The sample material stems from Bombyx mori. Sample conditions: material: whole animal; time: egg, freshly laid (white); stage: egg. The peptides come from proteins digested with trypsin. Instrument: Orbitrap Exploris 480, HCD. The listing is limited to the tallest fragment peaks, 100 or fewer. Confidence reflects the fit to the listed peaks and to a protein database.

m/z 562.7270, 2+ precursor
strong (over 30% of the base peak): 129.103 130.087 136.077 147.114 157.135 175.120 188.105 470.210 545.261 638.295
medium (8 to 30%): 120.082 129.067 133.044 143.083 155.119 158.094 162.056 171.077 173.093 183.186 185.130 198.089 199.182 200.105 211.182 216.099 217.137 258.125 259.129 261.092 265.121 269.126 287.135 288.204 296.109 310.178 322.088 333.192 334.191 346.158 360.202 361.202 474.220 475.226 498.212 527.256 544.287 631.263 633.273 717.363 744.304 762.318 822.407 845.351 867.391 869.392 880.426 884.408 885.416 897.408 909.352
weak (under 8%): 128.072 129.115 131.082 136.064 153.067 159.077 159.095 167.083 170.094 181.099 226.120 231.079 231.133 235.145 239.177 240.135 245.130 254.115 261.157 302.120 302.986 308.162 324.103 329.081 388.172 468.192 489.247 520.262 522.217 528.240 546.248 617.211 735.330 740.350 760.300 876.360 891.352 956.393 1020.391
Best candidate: NTM(ox)EYC(cam)YK, high, 99%
Mods: oxidation on M3 and carbamidomethylation on C6
Precursor error: +7.1 ppm
Intensity explained: 33%
Cleavages seen: 6 of 7
Fragment annotation:
m/z 129.103: y1-H2O
m/z 130.087: y1-NH3
m/z 133.044: imm(C(cam))
m/z 136.077: imm(Y)
m/z 147.114: y1
m/z 188.105: a2
m/z 198.089: b2-H2O
m/z 216.099: b2
m/z 310.178: y2
m/z 470.210: y3
m/z 633.273: y4
m/z 744.304: y5-H2O
m/z 762.318: y5
m/z 845.351: y6-CH4SO
m/z 909.352: y6